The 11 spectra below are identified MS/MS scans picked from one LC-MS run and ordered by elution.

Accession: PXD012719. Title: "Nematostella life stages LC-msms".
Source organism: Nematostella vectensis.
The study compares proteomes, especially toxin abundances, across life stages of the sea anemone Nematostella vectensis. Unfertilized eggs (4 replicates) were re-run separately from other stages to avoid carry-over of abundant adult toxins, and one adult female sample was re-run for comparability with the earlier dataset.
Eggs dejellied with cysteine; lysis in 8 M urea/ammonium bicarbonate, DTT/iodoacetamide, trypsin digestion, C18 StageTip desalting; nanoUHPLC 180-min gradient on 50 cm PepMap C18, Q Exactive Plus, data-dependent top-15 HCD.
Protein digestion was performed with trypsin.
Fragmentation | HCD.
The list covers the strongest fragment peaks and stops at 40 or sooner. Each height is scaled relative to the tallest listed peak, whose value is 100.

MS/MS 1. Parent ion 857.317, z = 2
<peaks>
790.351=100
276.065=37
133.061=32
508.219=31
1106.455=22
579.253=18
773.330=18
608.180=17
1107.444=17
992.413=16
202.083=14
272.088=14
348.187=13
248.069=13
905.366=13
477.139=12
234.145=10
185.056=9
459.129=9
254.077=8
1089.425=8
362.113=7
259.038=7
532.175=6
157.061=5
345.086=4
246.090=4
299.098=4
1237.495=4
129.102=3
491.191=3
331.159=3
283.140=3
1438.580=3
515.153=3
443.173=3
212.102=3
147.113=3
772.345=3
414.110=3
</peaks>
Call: DC[Carbamidomethyl]SNMNSDPNAC[Carbamidomethyl]NSK
Probability correct: 99%
Formula: C62H100N22O29S3
Neutral mass: 1712.619 Da
Residues the ladder does not order: D1-C2, S3-N4, S7-D8, P9-N10
Interpreted peaks: 129.102 y1-18 | 147.113 y1 | 202.083 SN internal | 212.102 PN internal | 234.145 y2 | 246.090 NM internal | 248.069 a2 | 276.065 b2 | 283.140 PNA internal | 331.159 y3-17 | 345.086 b3-18 | 348.187 y3 | 362.113 C[Carbamidomethyl]SN internal | 443.173 PNAC[Carbamidomethyl] internal | 459.129 b4-18 | 477.139 b4 | 491.191 y4-17 | 508.219 y4 | 579.253 y5 | 608.180 b5 | 772.345 y7-18 | 773.330 y7-17 | 790.351 y7 | 992.413 y9 | 1089.425 y10-17 | 1106.455 y10 | 1237.495 y11 | 1438.580 y13

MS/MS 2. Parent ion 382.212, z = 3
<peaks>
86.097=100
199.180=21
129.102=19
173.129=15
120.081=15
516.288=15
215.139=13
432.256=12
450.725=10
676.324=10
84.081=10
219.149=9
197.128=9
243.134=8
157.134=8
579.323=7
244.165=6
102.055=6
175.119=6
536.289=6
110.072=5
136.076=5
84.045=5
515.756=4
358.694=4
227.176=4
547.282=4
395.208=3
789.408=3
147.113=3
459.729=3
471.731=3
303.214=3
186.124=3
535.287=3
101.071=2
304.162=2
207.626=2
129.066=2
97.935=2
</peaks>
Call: LIEIEDERK
Probability correct: 99%
Formula: C49H85N13O18
Neutral mass: 1143.614 Da
Residues the ladder does not order: none
Interpreted peaks: 84.045 E-18 immonium | 84.081 K-17 immonium | 86.097 L/I immonium | 102.055 E immonium | 129.102 y1-18 | 147.113 y1 | 199.180 a2 | 207.626 y3-18(2+) | 215.139 IE-28 internal | 227.176 b2 | 243.134 IE internal | 303.214 y2 | 395.208 y6(2+) | 432.256 y3 | 450.725 y7-18(2+) | 459.729 y7(2+) | 547.282 y4 | 676.324 y5 | 789.408 y6

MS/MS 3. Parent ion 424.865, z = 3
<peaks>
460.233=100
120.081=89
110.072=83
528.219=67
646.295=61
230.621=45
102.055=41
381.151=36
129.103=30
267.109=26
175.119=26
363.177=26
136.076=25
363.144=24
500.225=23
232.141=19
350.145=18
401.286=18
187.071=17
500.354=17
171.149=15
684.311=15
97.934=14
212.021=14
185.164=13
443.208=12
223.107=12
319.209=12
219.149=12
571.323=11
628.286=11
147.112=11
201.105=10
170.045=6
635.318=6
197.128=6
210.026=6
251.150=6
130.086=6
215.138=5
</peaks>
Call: HENFVGEPMGR
Probability correct: 99%
Formula: C54H81N17O17S
Neutral mass: 1271.573 Da
Residues the ladder does not order: H1-E2
Interpreted peaks: 102.055 E immonium | 110.072 H immonium | 120.081 F immonium | 175.119 y1 | 187.071 GE internal | 230.621 y4(2+) | 232.141 y2 | 267.109 b2 | 363.144 b3-18 | 363.177 y3 | 381.151 b3 | 443.208 y4-17 | 460.233 y4 | 500.225 a4 | 528.219 b4 | 628.286 y6-18 | 646.295 y6 | 684.311 b6

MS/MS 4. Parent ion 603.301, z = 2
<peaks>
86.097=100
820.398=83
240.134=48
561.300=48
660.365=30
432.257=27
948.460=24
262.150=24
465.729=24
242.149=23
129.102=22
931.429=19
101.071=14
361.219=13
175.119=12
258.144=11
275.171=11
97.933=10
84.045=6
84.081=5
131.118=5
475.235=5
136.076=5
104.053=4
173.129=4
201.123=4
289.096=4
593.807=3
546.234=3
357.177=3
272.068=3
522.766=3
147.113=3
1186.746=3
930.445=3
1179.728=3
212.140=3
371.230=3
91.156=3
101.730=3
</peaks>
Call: GSLQC[Carbamidomethyl]VEAVSR
Probability correct: 99%
Formula: C48H84N16O18S
Neutral mass: 1204.587 Da
Residues the ladder does not order: G1-L3
Interpreted peaks: 84.045 E-18 immonium | 86.097 L/I immonium | 101.071 Q immonium | 173.129 SL-28 internal | 175.119 y1 | 201.123 SL internal | 240.134 b3-18 | 242.149 LQ internal | 258.144 b3 | 262.150 y2 | 289.096 QC[Carbamidomethyl] internal | 361.219 y3 | 432.257 y4 | 465.729 y8-18(2+) | 522.766 y9-17(2+) | 546.234 b5 | 561.300 y5 | 660.365 y6 | 820.398 y7 | 930.445 y8-18 | 931.429 y8-17 | 948.460 y8

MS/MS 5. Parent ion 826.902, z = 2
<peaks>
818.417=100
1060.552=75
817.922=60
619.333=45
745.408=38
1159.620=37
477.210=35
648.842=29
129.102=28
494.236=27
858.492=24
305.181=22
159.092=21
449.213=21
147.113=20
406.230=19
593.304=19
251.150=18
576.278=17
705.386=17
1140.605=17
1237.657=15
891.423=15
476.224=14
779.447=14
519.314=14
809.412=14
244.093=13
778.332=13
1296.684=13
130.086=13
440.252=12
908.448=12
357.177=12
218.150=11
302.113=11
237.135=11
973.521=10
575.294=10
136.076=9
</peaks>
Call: WDNPPYTPHIIGDK
Probability correct: 90%
Formula: C77H109N19O22
Neutral mass: 1651.789 Da
Residues the ladder does not order: W1-D2, P5-T7, P8-D13
Interpreted peaks: 129.102 y1-18 | 130.086 y1-17 | 136.076 Y immonium | 147.113 y1 | 159.092 W immonium | 302.113 b2 | 619.333 y11(2+) | 779.447 y7 | 1140.605 y10 | 1237.657 y11

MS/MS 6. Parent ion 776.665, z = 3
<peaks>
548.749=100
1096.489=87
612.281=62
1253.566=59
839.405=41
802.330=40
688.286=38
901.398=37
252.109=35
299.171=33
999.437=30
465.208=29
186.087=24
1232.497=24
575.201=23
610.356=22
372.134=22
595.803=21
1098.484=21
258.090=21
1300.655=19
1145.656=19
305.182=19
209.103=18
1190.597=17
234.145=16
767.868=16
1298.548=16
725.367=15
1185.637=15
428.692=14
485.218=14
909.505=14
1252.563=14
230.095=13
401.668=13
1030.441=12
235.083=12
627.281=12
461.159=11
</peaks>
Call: YC[Carbamidomethyl]HNINVESDPC[Carbamidomethyl]NIFC[Carbamidomethyl]ASK
Probability correct: 99%
Formula: C97H146N28O33S3
Neutral mass: 2326.973 Da
Residues the ladder does not order: Y1-H3, S9-D10, S18-K19
Interpreted peaks: 230.095 PC[Carbamidomethyl]-28 internal | 234.145 y2 | 252.109 HN internal | 258.090 PC[Carbamidomethyl] internal | 305.182 y3 | 372.134 PC[Carbamidomethyl]N internal | 401.668 b6(2+) | 461.159 b3 | 465.208 y4 | 485.218 PC[Carbamidomethyl]NI internal | 548.749 y9(2+) | 575.201 b4 | 612.281 y5 | 688.286 b5 | 725.367 y6 | 802.330 b6 | 839.405 y7 | 901.398 b7 | 999.437 y8 | 1030.441 b8 | 1096.489 y9 | 1232.497 b10 | 1298.548 y11

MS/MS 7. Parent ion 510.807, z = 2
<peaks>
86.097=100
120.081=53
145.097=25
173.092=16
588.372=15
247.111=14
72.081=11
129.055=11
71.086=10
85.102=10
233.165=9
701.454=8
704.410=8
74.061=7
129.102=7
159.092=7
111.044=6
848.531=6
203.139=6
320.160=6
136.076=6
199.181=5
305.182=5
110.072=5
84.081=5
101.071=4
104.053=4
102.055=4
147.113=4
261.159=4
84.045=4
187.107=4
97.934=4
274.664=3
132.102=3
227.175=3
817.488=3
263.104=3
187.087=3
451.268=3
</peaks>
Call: TAFLGLLGTK
Probability correct: 99%
Formula: C48H81N11O13
Neutral mass: 1019.599 Da
Residues the ladder does not order: T1-A2, G5-L7, G8-T9
Interpreted peaks: 74.061 a1 | 84.081 K-17 immonium | 86.097 L/I immonium | 120.081 F immonium | 129.102 y1-18 | 145.097 a2 | 147.113 y1 | 173.092 b2 | 199.181 LL-28 internal | 227.175 LL internal | 233.165 FL-28 internal | 261.159 FL internal | 305.182 y3 | 320.160 b3 | 588.372 y6 | 701.454 y7 | 848.531 y8

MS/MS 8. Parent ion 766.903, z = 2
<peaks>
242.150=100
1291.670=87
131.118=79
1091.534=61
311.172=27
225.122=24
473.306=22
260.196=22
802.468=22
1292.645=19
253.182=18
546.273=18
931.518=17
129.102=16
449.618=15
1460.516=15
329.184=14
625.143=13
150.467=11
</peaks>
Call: LQSIC[Carbamidomethyl]ETLDNVIK
Probability correct: 99%
Formula: C65H113N17O23S
Neutral mass: 1531.791 Da
Residues the ladder does not order: L1-Q2, T7-D9, N10-V11, I12-K13
Interpreted peaks: 129.102 y1-18 | 225.122 b2-17 | 242.150 b2 | 260.196 y2 | 311.172 b3-18 | 329.184 b3 | 473.306 y4 | 546.273 y9(2+) | 802.468 y7 | 931.518 y8 | 1091.534 y9 | 1291.670 y11

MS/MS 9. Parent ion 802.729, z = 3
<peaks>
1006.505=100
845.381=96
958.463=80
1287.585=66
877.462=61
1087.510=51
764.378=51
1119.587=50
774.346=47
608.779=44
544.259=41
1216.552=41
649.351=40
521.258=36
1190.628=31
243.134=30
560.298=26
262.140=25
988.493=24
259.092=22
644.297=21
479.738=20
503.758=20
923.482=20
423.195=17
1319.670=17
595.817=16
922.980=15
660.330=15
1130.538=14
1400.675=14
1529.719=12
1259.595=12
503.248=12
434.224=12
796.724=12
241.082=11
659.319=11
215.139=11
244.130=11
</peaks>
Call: MRELEDALEEAIELDKSTADK
Probability correct: 99%
Formula: C100H168N26O40S
Neutral mass: 2405.165 Da
Residues the ladder does not order: M1-E5, T18-A19
Interpreted peaks: 215.139 EL-28 internal | 241.082 EE-18 internal | 243.134 EL internal | 244.130 y2-18 | 259.092 EE internal | 262.140 y2 | 423.195 b7(2+) | 434.224 y4 | 479.738 b8(2+) | 503.248 y5-18 | 503.758 y9(2+) | 521.258 y5 | 544.259 b9(2+) | 560.298 y10(2+) | 595.817 y11(2+) | 608.779 b10(2+) | 644.297 b11(2+) | 649.351 y6 | 659.319 b5 | 764.378 y7 | 774.346 b6 | 796.724 p-18(3+) | 845.381 b7 | 877.462 y8 | 958.463 b8 | 988.493 y9-18 | 1006.505 y9 | 1087.510 b9 | 1119.587 y10 | 1130.538 b20(2+) | 1190.628 y11 | 1216.552 b10 | 1259.595 a11 | 1287.585 b11 | 1319.670 y12 | 1400.675 b12 | 1529.719 b13

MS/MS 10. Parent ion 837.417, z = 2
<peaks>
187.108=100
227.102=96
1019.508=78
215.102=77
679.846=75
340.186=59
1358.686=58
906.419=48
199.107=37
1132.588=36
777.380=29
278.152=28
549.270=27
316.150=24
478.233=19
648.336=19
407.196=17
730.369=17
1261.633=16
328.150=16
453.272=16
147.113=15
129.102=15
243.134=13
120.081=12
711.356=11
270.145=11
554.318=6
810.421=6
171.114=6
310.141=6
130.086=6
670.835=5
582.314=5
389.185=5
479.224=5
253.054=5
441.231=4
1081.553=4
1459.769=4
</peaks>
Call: DVTPEILEEVAAEMK
Probability correct: 99%
Formula: C72H120N16O27S
Neutral mass: 1672.819 Da
Residues the ladder does not order: D1-V2
Interpreted peaks: 129.102 y1-18 | 130.086 y1-17 | 147.113 y1 | 171.114 VA internal | 187.108 a2 | 199.107 TP internal | 215.102 b2 | 227.102 PE internal | 243.134 EI internal | 278.152 y2 | 310.141 TPE-18 internal | 316.150 b3 | 328.150 TPE internal | 340.186 PEI internal | 389.185 y3-18 | 407.196 y3 | 441.231 TPEI internal | 453.272 PEIL internal | 478.233 y4 | 549.270 y5 | 582.314 PEILE internal | 648.336 y6 | 670.835 y12-18(2+) | 679.846 y12(2+) | 711.356 PEILEE internal | 730.369 y13(2+) | 777.380 y7 | 906.419 y8 | 1019.508 y9 | 1132.588 y10 | 1261.633 y11 | 1358.686 y12

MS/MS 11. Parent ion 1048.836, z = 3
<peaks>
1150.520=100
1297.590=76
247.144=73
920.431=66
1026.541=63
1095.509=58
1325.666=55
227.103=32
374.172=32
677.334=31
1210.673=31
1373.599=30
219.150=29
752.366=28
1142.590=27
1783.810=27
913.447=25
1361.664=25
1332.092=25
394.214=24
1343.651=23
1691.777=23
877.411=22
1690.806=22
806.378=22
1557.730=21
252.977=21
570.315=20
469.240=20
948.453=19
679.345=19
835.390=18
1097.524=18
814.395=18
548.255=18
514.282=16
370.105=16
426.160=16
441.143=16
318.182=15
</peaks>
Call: FVFVADVDPSGNLPEFLFTENETNTWR
Probability correct: 90%
Formula: C145H206N34O45
Neutral mass: 3143.486 Da
Residues the ladder does not order: F1-V2, V4-D6, V7-L13, P14-E15, F16-L17, T19-E20, T23-R27
Interpreted peaks: 219.150 a2 | 227.103 PE internal | 247.144 b2 | 318.182 FVA internal | 374.172 PEF internal | 394.214 b3 | 469.240 PSGNL internal | 677.334 y5 | 679.345 b6 | 806.378 y6 | 835.390 y13-17(2+) | 920.431 y7 | 1150.520 y9 | 1297.590 y10 | 1343.651 b13-18 | 1361.664 b13 | 1557.730 y12 | 1783.810 y14